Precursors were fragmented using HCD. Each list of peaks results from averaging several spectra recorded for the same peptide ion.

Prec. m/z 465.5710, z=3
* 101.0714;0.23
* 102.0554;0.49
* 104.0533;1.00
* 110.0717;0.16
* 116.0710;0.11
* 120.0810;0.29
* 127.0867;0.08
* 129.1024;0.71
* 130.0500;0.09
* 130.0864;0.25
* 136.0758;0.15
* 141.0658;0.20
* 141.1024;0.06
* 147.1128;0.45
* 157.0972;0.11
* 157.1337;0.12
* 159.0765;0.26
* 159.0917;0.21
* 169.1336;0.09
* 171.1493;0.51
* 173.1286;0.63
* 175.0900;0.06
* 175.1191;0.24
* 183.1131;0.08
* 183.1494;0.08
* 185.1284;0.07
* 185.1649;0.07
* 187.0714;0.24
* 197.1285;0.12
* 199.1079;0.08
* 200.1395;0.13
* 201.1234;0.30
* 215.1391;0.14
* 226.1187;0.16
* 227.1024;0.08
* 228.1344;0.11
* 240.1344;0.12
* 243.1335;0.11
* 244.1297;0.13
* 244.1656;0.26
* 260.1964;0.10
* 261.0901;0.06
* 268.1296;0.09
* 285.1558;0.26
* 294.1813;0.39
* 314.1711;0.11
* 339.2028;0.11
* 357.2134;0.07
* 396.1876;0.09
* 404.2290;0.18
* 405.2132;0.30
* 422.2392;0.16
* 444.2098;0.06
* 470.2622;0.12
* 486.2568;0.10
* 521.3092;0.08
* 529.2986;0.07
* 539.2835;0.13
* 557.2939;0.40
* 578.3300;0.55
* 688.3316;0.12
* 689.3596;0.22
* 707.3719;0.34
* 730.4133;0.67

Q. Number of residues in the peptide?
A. The peptide has 12 residues.

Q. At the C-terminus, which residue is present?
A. Lysine, i.e. K.

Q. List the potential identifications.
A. DKLEAMEGVQFK (prob. 99%)

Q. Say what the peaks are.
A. 147.1128 is y_1, 294.1813 is y_2, 422.2392 is y_3, 521.3092 is y_4, 578.3300 is y_5, 707.3719 is y_6, 244.1297 is b_2, 357.2134 is b_3, 486.2568 is b_4, 557.2939 is b_5, 688.3316 is b_6, 129.1024 is y_1-H2O, 130.0864 is y_1-NH3, 404.2290 is y_3-H2O, 405.2132 is y_3-NH3, 689.3596 is y_6-H2O, 226.1187 is b_2-H2O, 227.1024 is b_2-NH3, 339.2028 is b_3-H2O, 539.2835 is b_5-H2O, 529.2986 is a_5, 285.1558 is internal GVQ, 314.1711 is internal LEA, 101.0714 is Q immonium, 102.0554 is E immonium, 104.0533 is M immonium, 120.0810 is F immonium

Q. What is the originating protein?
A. Chromosome partition protein MukB (mukB, P22523), residues 155 to 166.